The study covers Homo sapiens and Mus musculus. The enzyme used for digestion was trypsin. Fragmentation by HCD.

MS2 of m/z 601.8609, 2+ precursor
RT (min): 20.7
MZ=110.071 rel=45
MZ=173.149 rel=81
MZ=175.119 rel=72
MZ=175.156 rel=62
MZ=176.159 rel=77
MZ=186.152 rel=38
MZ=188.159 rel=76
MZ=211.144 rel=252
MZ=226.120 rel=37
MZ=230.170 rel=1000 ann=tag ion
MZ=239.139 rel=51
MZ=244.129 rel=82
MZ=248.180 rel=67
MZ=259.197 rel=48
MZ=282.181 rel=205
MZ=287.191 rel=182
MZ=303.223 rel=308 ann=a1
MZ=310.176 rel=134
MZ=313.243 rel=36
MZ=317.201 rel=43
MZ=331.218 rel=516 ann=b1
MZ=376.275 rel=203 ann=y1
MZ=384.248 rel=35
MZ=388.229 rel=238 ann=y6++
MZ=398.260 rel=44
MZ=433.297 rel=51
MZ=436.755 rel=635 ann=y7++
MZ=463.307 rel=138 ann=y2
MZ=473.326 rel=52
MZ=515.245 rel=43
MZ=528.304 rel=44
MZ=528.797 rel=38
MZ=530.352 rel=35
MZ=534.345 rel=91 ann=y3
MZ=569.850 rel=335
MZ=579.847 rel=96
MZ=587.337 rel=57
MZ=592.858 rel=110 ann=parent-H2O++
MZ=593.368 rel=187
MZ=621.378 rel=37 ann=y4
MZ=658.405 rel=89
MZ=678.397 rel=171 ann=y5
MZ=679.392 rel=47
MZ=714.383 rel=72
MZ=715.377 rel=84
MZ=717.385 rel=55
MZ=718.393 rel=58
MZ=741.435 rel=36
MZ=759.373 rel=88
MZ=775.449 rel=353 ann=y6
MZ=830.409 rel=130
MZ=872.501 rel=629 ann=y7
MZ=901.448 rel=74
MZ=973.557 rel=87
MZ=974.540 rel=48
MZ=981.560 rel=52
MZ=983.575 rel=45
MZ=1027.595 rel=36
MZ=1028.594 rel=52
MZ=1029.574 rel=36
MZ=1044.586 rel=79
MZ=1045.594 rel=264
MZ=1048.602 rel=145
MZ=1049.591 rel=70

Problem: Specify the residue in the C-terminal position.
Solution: K = lysine.

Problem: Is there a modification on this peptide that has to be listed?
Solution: Yes: a TMT 6/10/11-plex tag on the N-terminus and a TMT 6/10/11-plex tag on K8.

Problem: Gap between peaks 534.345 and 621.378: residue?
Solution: The step is 87.033; serine (S) has residue mass 87.032 and matches it.

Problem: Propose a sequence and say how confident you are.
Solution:
1. [TMT6plex]-TPPGSASK[TMT6plex] (0.99)

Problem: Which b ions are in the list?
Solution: b1.

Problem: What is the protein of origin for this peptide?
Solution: Microtubule-associated protein (Mapt, B1AQW2, Mus musculus), residues 112 to 119.

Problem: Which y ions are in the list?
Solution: y1, y2, y3, y4, y5, y6 and y7.

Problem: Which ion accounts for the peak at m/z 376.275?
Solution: m/z 376.275: y1, the last residue (K), charge 1+.